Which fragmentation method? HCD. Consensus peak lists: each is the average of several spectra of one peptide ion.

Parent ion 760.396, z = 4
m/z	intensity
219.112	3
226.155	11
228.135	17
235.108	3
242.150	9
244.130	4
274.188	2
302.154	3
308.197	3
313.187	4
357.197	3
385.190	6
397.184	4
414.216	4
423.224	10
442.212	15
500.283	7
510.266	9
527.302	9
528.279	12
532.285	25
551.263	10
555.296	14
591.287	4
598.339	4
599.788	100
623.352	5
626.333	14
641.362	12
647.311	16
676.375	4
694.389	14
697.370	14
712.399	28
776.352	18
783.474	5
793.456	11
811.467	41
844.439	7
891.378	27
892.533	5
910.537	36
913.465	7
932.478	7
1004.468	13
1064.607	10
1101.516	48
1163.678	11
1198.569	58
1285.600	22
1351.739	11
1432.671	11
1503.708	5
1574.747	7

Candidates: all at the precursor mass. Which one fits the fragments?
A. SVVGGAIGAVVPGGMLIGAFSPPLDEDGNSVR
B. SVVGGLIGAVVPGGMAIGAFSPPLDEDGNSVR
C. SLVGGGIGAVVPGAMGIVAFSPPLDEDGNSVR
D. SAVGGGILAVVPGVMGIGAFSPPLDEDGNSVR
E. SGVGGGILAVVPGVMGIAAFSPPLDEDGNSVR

Option E. In terms of matched b and y ions, the counts are 18 for A, 14 for B, 18 for C, 13 for D and 23 for E.

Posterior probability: 99%
Fragment ions: y2+ = 274.188, y5+ = 532.285, y6+ = 647.311, y7+ = 776.352, y8+ = 891.378, y9+ = 1004.468, y10+ = 1101.516, y10++ = 551.263, y11+ = 1198.569, y11++ = 599.788, y12+ = 1285.600, y13+ = 1432.671, y14+ = 1503.708, y15+ = 1574.747, b3+ = 244.130, b7+ = 528.279, b8+ = 641.362, b9+ = 712.399, b10+ = 811.467, b11+ = 910.537, b13+ = 1064.607, b14+ = 1163.678, b16+ = 1351.739, b6-H2O+ = 397.184, b7-H2O+ = 510.266, b8-H2O+ = 623.352, b9-H2O+ = 694.389, b10-H2O+ = 793.456, b11-H2O+ = 892.533, a7+ = 500.283, a10+ = 783.474, internal AF = 219.112, internal GGI = 228.135, internal FS = 235.108, internal GIA = 242.150, internal MGI = 302.154, internal PPL = 308.197, internal GIAA = 313.187, internal PGVM = 385.190, internal PPLD = 423.224, internal PGVMG = 442.212, internal PGVMGI = 555.296